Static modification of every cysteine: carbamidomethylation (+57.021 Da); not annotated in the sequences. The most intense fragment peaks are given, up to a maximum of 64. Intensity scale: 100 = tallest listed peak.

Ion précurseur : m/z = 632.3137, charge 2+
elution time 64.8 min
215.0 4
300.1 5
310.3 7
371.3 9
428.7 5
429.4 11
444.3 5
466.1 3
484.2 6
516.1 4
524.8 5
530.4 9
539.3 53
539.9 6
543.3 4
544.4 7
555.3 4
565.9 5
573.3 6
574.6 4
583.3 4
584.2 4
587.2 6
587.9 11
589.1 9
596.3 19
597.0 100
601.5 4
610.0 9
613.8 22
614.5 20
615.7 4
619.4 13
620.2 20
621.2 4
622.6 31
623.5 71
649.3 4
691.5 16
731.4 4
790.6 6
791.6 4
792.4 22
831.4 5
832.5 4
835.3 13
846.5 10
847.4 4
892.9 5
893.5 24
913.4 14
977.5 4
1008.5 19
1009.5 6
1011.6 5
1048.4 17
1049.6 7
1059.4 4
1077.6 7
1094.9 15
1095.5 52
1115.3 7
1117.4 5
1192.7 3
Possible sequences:
1. APSDTTFDLYK(+6.02) (near certain, 99%)
Theoretical neutral mass: 1262.6126 Da | Mass error: +0.2 ppm | Share of listed intensity explained: 55% | Backbone bonds with an ion: 8 of 10 | Protein: DNA-directed RNA polymerase I subunit RPA49 (RPA49, Q01080) | Location: 32-42 | Precursor neutral mass: 1262.613 Da | Stretches of unproven order: L9-K11
Peak identities: y3 +LYK(+6.02) 429.4 | y4 +D 544.4 | y5 +F 691.5 | y6 +T 792.4 | y7 +T 893.5 | y8 +D 1008.5 | y9 +S 1095.5 | y10 +P 1192.7 | y10^2 597.0 | b4 371.3 | b6 +TT 573.3 | b8 +FD 835.3 | y9-18 1077.6 | y9-18^2 539.3 | y10-18^2 587.9 | b6-18 555.3 | a5 444.3 | p-18^2 623.5 | y8 isotope 1009.5

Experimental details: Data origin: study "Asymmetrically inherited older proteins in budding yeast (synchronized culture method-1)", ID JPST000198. The sample was prepared from Saccharomyces cerevisiae. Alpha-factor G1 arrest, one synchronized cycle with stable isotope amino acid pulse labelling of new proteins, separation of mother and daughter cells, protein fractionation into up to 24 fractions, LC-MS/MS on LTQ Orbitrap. Enzyme used for proteolysis: trypsin. Instrument: LTQ Orbitrap. The fragment scans are low resolution (about ±0.5 m/z).